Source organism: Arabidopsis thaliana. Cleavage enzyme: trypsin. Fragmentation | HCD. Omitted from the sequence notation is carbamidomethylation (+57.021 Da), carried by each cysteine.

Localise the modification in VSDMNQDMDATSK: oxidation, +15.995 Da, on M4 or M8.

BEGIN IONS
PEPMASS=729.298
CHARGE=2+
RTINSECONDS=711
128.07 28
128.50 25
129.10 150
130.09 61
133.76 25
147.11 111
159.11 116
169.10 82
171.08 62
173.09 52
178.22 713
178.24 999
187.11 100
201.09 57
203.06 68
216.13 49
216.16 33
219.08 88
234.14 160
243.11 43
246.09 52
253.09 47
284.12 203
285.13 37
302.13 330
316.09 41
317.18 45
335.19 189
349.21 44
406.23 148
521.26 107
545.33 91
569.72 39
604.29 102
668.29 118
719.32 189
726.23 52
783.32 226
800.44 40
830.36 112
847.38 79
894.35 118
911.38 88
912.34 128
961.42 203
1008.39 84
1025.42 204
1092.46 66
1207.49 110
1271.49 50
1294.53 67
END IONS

M8 accounts for y6 at 668.29, y7 at 783.32 and y9 at 1025.42, which M4 cannot do. Site: M8. Peptide: VSDMNQDM(ox)DATSK.

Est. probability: 99%
Labelled peaks:
ion	m/z
y1-H2O	129.10
y1-NH3	130.09
y1	147.11
a2	159.11
b2-H2O	169.10
int. AT	173.09
b2	187.11
int. SD	203.06
y2-H2O	216.13
y2	234.14
int. NQ	243.11
int. MN	246.09
b3-H2O	284.12
b3	302.13
y3-H2O	317.18
y3	335.19
y4	406.23
y5	521.26
y10-H2O++	569.72
y6-CH4SO	604.29
y6	668.29
y7-CH4SO	719.32
y7	783.32
y8-CH4SO	847.38
y8-NH3	894.35
y8	911.38
y9-CH4SO	961.42
y9-NH3	1008.39
y9	1025.42
y10-CH4SO	1092.46
y11-CH4SO	1207.49
y11	1271.49